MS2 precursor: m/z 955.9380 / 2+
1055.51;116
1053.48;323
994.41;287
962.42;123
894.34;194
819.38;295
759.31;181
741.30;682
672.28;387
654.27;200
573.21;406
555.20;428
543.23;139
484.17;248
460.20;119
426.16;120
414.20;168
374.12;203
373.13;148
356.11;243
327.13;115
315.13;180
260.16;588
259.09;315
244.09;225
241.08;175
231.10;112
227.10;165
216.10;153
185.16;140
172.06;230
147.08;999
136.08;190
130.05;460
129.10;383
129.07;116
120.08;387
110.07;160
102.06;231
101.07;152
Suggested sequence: EEDQAVSVSFGGTEGSALQ
Estimated probability: 99%
Runners-up: none
Elemental formula: C79H123N21O34
Mass error: +3.8 ppm
Order not shown by the fragments: Q4-A5, S9-F10, G11-A17
Peak identities: 101.07 -> imm Q; 102.06 -> a1; 120.08 -> imm F; 129.07 -> y1-H2O; 130.05 -> y1-NH3; 147.08 -> y1; 216.10 -> internal-GGT; 231.10 -> a2; 241.08 -> b2-H2O; 244.09 -> internal-DQ; 259.09 -> b2; 260.16 -> y2; 315.13 -> internal-DQA; 356.11 -> b3-H2O; 373.13 -> internal-EDQ; 374.12 -> b3; 414.20 -> internal-DQAV; 484.17 -> b4-H2O; 555.20 -> b5-H2O; 573.21 -> b5; 654.27 -> b6-H2O; 672.28 -> b6; 741.30 -> b7-H2O; 759.31 -> b7; 819.38 -> y9; 1053.48 -> y11

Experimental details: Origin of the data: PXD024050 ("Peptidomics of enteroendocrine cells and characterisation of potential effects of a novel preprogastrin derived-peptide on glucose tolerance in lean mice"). Species: Mus musculus. Peptides analyzed as is, no protease digest. Spectrometer: Q Exactive.